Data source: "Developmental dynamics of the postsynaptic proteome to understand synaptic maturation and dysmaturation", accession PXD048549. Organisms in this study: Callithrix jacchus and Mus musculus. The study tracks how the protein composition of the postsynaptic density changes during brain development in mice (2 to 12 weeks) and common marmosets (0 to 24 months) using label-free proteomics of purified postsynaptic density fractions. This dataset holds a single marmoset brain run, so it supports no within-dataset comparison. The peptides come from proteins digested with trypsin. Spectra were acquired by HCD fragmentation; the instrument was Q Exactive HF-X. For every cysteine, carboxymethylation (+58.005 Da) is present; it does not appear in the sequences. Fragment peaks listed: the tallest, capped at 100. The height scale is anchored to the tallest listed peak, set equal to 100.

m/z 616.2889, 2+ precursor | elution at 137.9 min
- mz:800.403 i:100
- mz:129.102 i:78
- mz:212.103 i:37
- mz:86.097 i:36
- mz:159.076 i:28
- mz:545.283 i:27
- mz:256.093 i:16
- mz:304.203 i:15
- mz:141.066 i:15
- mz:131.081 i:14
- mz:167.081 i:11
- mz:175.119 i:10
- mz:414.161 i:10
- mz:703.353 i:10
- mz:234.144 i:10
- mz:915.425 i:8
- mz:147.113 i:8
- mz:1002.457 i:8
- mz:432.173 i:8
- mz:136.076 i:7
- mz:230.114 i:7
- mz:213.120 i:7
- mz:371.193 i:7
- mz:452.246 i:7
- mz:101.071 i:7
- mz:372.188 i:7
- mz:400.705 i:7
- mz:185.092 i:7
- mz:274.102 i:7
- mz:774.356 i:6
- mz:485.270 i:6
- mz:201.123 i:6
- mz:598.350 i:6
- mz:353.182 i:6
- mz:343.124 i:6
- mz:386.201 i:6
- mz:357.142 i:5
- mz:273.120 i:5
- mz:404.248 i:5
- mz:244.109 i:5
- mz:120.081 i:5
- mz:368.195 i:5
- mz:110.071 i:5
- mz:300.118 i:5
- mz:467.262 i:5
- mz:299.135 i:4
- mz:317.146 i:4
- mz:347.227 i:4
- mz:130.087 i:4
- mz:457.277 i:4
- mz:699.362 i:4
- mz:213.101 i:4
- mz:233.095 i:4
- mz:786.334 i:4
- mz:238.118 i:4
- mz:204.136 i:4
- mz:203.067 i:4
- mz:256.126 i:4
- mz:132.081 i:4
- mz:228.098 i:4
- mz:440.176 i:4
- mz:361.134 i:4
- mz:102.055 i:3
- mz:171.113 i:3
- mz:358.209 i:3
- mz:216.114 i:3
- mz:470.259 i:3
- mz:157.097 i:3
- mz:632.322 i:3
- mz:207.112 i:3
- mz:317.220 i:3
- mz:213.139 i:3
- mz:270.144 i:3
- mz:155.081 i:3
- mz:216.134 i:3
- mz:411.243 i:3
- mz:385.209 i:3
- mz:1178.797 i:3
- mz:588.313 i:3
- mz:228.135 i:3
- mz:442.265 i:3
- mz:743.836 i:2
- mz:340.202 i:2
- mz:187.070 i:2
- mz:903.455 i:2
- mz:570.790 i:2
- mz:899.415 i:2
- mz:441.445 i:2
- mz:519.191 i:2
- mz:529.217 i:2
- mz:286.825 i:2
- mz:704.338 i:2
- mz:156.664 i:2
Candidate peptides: {"ASASDPSAPWSR": "confident, 99%"}
Mass error: +0.3 ppm; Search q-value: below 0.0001; Protein match: G protein-coupled receptor 158 (GPR158, F7HR18); Position in protein: 52-63; Protein's organism: Callithrix jacchus; Precursor neutral mass: 1230.563 Da; Order taken from the database: A1-S2, S7-A8, P9-S11
Ion assignments:
- 175.119: y1
- 545.283: y4
- 703.353: y6
- 800.403: y7
- 400.705: y7^2
- 915.425: y8
- 1002.457: y9
- 159.076: b2
- 230.114: b3
- 317.146: b4
- 432.173: b5
- 529.217: b6
- 141.066: b2-H2O
- 212.103: b3-H2O
- 299.135: b4-H2O
- 414.161: b5-H2O
- 131.081: a2
- 256.093: internal ASD-H2O
- 274.102: internal ASD
- 300.118: internal SDP
- 353.182: internal PSAP
- 361.134: internal SASD